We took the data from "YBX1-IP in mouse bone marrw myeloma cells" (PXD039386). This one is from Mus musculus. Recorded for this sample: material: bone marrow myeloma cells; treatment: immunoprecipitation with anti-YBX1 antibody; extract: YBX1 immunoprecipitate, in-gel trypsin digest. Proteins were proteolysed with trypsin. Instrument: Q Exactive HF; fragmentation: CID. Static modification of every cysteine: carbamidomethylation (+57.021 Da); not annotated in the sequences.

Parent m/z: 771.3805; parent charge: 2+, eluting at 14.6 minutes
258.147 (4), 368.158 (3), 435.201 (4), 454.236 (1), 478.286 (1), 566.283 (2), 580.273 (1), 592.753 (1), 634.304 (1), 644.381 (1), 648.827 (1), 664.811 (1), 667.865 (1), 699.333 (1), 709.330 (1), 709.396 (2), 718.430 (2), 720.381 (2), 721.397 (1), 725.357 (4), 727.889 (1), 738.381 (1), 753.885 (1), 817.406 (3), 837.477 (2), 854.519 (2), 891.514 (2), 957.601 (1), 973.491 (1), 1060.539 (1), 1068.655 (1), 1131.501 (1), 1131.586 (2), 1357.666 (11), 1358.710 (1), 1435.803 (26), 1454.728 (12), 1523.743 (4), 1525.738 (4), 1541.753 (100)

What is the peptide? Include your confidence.
SPPEASRPWVCQK
Certainty: 99%

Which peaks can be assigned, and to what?
- 258.147: y2-NH3
- 435.201: y3
- 566.283: y9 2+
- 634.304: b11 2+
- 725.357: b7
- 817.406: y6
- 973.491: y7
- 1060.539: y8
- 1131.586: y9
- 1357.666: y11
- 1454.728: y12
- 1541.753: parent

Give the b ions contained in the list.
b7 and b11.